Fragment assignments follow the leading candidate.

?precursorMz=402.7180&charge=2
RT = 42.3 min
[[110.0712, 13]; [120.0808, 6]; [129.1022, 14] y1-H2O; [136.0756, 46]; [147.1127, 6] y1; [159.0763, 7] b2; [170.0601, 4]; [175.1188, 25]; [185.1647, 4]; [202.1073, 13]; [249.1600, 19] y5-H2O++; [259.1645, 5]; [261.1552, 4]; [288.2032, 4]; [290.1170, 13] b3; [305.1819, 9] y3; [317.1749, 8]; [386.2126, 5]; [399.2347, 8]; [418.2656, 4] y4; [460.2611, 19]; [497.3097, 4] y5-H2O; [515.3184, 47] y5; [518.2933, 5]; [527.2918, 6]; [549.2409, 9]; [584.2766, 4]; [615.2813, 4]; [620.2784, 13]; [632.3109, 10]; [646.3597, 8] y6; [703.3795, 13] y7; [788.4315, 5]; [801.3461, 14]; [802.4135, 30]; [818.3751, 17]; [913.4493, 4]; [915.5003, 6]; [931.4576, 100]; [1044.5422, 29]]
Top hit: TGMPIGTK - 99%
Modifications: none
Formula: C34H61N9O11S
Explained intensity: 26%
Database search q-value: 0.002
Observed mass: 803.421 Da

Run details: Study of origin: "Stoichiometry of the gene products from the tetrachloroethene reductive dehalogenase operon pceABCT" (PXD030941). Enzyme: trypsin. The mass spectrometer used for acquisition was Orbitrap Exploris 480.